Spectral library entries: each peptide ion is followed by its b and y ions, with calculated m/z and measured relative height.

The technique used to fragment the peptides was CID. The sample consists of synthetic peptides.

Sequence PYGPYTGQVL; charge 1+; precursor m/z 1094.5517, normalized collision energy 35
318.145 2 b3
517.298 3 y5
578.261 18 b5
679.309 13 b6
736.330 6 b7
777.414 17 y7
834.436 34 y8
864.389 34 b8
963.457 100 b9
997.499 4 y9

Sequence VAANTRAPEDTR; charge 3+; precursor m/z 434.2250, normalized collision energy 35
171.113 16 b2
242.150 3 b3
276.167 22 y2
309.148 5 y5++
342.693 3 b7++
356.193 1 b4
422.717 5 y7++
473.241 5 y8++
513.254 17 b10++
530.263 14 y9++
565.781 100 y10++
601.300 50 y11++
617.289 3 y5
684.379 2 b7

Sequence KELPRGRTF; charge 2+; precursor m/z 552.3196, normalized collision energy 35
166.086 2 y1
240.632 2 y4++
258.145 2 b2
267.134 2 y2
341.206 2 b6++
367.209 7 y6++
371.229 4 b3
419.256 16 b7++
423.751 100 y7++
468.282 1 b4
469.780 11 b8++
480.257 9 y4
488.272 7 y8++
624.383 2 b5
681.404 1 b6
733.410 2 y6
846.494 1 y7

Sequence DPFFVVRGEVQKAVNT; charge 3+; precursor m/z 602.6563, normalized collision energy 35
213.087 3 b2
360.155 19 b3
380.222 2 y7++
431.235 8 b7++
459.745 1 b8++
507.224 19 b4
524.267 9 b9++
532.309 35 y5
551.304 12 y10++
573.801 12 b10++
606.292 1 b5
637.830 2 b11++
650.373 100 y12++
660.367 7 y6
701.878 2 b12++
705.361 5 b6
723.907 98 y13++
759.436 6 y7
797.441 63 y14++
861.462 1 b7
945.500 4 y9
1047.526 3 b9

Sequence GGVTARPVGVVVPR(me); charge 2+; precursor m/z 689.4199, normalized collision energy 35
214.119 1 b3
286.187 9 y2
315.166 5 b4
320.182 2 b7++
369.716 3 b8++
385.256 4 y3
386.203 5 b5
398.227 2 b9++
418.771 3 y8++
447.761 7 b10++
484.324 5 y4
497.296 12 b11++
532.340 8 y10++
542.305 32 b6
546.830 6 b12++
583.393 6 y5
595.356 1 b13++
632.398 6 y12++
639.357 5 b7
640.414 16 y6
660.909 76 y13++
738.426 2 b8
739.482 3 y7
795.447 4 b9
836.535 100 y8
894.516 15 b10
992.636 2 y9
993.584 22 b11
1092.652 72 b12
1189.705 14 b13

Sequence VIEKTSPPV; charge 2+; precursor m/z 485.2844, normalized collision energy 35
213.160 29 b2
215.139 12 y2
312.192 44 y3
342.202 3 b3
378.219 6 b7++
399.224 3 y4
426.745 25 b8++
435.750 8 y8++
470.297 3 b4
571.345 2 b5
628.366 9 y6
658.377 34 b6
755.430 12 b7
757.409 100 y7
870.493 4 y8

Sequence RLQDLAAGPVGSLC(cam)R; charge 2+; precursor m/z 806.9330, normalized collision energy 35
270.192 1 b2
335.150 1 y2
398.251 5 b3
448.234 1 y3
513.278 88 b4
535.266 1 y4
592.287 4 y5
626.362 7 b5
697.399 7 b6
728.882 2 y14++
768.436 11 b7
788.408 7 y7
825.458 7 b8
845.430 10 y8
916.467 8 y9
987.504 10 y10
1021.579 10 b10
1078.600 4 b11
1100.588 100 y11
1165.632 3 b12
1215.615 5 y12
1278.716 5 b13
1343.674 2 y13
1438.747 5 b14
1456.758 6 y14

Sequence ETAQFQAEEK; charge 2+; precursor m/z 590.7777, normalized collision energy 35
231.098 4 b2
276.155 18 y2
302.135 2 b3
405.198 24 y3
430.193 6 b4
440.214 16 y7++
476.235 81 y4
526.256 3 y9++
577.262 6 b5
604.294 50 y5
705.320 4 b6
751.362 100 y6
776.357 3 b7
879.421 14 y7
905.400 5 b8
950.458 20 y8
1034.443 4 b9

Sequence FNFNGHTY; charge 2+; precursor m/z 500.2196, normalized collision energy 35
182.081 15 y1
262.119 61 b2
283.129 7 y2
296.130 9 y5++
369.664 4 y6++
409.187 25 b3
420.188 5 y3
426.685 2 y7++
477.209 33 y4
523.230 5 b4
591.252 31 y5
717.310 7 b6
738.321 100 y6
818.358 17 b7
852.363 9 y7

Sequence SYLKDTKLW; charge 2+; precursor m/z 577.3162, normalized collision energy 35
205.097 63 y1
246.644 1 b4++
251.103 45 b2
274.166 3 y4++
304.158 1 b5++
318.181 39 y2
354.682 2 b6++
364.187 18 b3
395.727 11 y6++
418.729 7 b7++
446.276 12 y3
452.269 73 y7++
475.271 72 b8++
492.282 9 b4
533.800 26 y8++
547.324 49 y4
607.309 38 b5
662.351 49 y5
708.356 14 b6
790.446 57 y6
836.451 55 b7
903.530 41 y7
949.535 100 b8

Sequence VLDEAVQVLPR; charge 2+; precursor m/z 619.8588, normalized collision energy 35
175.119 1 y1
213.160 4 b2
272.172 87 y2
328.187 4 b3
385.256 56 y3
457.229 4 b4
484.324 18 y4
513.783 6 y9++
528.266 14 b5
570.325 1 y10++
612.383 30 y5
627.335 4 b6
711.451 22 y6
755.393 14 b7
782.488 9 y7
854.462 48 b8
911.531 5 y8
967.546 100 b9
1026.558 20 y9
1064.599 2 b10